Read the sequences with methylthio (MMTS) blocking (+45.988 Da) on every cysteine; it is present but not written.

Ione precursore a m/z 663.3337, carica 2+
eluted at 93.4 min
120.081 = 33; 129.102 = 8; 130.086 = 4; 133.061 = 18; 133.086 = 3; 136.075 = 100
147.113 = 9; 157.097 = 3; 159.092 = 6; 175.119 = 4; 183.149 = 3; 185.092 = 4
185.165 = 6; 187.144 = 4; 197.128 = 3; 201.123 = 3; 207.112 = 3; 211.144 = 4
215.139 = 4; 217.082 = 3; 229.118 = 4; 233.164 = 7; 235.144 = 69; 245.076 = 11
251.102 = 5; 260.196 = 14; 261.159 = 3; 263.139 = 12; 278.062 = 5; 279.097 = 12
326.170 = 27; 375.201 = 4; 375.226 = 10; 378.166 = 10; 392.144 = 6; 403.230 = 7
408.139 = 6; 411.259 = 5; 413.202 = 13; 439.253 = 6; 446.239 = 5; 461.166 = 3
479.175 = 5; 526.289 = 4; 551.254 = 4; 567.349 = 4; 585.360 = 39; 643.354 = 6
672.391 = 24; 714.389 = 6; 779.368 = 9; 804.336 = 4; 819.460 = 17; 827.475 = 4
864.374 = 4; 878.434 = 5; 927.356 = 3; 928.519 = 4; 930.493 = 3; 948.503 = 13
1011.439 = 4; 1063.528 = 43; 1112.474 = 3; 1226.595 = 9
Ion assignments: 120.08 -> imm F | 129.10 -> y1-H2O | 130.09 -> y1-NH3 | 136.08 -> imm Y | 147.11 -> y1 | 157.10 -> SP-CO internal | 183.15 -> PL-CO internal | 185.09 -> SP internal | 201.12 -> LD-CO internal | 211.14 -> PL internal | 217.08 -> DE-CO internal | 229.12 -> LD internal | 235.14 -> a2 | 245.08 -> DE internal | 251.10 -> YD-CO internal | 260.20 -> y2 | 263.14 -> b2 | 279.10 -> YD internal | 326.17 -> PLD internal | 375.23 -> y3 | 378.17 -> b3 | 392.14 -> DEF internal | 408.14 -> YDE internal | 413.20 -> SPLD internal | 439.25 -> PLDL internal | 479.18 -> DEFS internal | 567.35 -> y5-H2O | 585.36 -> y5 | 672.39 -> y6 | 819.46 -> y7 | 930.49 -> y8-H2O | 948.50 -> y8 | 1063.53 -> y9 | 1226.60 -> y10
Shortlist:
- VYDEFSPLDLK: 99%
PTMs: none; Theoretical neutral mass: 1324.6551 Da; Mass error: -1.7 ppm; Explained intensity: 79%; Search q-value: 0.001; Order not fixed by the main ion series: P7-L8

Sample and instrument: organism=Marchantia polymorpha. The digest was prepared with trypsin. Fragmentation by HCD; spectra measured on Orbitrap Exploris 480.